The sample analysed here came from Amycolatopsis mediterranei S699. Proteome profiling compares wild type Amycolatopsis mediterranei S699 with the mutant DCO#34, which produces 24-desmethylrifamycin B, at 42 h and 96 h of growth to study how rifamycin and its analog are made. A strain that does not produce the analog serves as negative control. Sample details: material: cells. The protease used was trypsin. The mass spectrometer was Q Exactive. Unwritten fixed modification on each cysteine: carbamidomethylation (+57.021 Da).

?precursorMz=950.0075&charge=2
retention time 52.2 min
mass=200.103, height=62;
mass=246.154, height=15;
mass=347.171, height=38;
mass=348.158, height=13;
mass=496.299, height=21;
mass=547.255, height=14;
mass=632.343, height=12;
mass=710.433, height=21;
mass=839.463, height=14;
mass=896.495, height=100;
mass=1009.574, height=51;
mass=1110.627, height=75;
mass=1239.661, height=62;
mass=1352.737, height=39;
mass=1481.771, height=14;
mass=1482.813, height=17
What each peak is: 246.154 (y2) | 496.299 (y4) | 710.433 (y6) | 839.463 (y7) | 896.495 (y8) | 1009.574 (y9) | 1110.627 (y10) | 1239.661 (y11) | 1352.737 (y12) | 1481.771 (y13) | 200.103 (b2) | 347.171 (b3) | 547.255 (b5)
Peptide: AQFAELETLGELTHIAR (confidence 0.99)
Mods: none | Chemical formula: C84H135N23O27 | Monoisotopic mass: 1897.9898 Da | Precursor mass error: +5.6 ppm | Explained intensity: 93% | Cleavages seen: 12 of 16 | Observed mass: 1898.000 Da | Stretches of unproven order: A1-Q2, L12-T13, H14-I15, A16-R17